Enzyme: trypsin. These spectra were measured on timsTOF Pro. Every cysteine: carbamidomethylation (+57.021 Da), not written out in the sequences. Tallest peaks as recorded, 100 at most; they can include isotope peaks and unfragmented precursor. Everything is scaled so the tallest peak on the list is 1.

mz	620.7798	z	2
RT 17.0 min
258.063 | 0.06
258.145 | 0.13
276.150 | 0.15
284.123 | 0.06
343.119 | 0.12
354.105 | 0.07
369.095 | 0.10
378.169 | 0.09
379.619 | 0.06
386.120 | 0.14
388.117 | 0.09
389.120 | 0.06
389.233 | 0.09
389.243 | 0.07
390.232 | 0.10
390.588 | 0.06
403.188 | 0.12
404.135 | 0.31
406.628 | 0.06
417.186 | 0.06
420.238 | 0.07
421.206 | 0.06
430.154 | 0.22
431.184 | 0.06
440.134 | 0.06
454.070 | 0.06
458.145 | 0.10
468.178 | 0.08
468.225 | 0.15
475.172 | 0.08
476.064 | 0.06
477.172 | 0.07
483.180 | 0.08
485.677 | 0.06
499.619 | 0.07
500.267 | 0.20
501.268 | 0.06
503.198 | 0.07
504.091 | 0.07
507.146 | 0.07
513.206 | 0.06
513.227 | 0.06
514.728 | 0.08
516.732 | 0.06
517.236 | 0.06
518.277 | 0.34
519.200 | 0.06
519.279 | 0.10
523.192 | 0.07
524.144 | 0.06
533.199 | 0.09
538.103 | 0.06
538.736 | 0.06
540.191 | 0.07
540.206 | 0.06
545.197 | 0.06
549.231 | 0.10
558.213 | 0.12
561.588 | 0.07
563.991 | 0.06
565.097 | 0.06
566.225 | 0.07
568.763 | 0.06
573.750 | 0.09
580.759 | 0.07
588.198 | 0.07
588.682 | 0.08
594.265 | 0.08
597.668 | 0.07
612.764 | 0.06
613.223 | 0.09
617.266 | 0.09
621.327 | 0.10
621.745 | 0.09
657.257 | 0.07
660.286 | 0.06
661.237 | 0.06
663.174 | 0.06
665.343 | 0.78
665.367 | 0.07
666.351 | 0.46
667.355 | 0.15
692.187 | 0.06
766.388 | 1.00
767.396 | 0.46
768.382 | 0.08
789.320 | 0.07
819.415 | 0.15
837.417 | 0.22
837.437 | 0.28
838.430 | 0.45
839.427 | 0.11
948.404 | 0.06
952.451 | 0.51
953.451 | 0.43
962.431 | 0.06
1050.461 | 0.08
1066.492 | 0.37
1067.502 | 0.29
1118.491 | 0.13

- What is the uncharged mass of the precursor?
  That works out to 1239.545 Da: (m/z − 1.00728) × 2.

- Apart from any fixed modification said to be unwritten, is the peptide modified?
  Nope.

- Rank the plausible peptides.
    SSNDATFEIEK, probability 99%

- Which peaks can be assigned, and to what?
  258.145 → y2-H2O
276.150 → y2
389.233 → y3
404.135 → b4
458.145 → b5-NH3
475.172 → b5
500.267 → y4-H2O
501.268 → y4-H2O M+1
518.277 → y4
519.279 → y4 M+1
558.213 → b6-H2O
665.343 → y5
666.351 → y5 M+1
667.355 → y5 M+2
766.388 → y6
767.396 → y6 M+1
819.415 → y7-H2O
837.437 → y7
952.451 → y8
953.451 → y8 M+1
1066.492 → y9
1067.502 → y9 M+1

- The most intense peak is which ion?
  It is y6 at m/z 766.388: the last 6 residues (TFEIEK), charge 1+.

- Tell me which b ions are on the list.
  b4 and b5.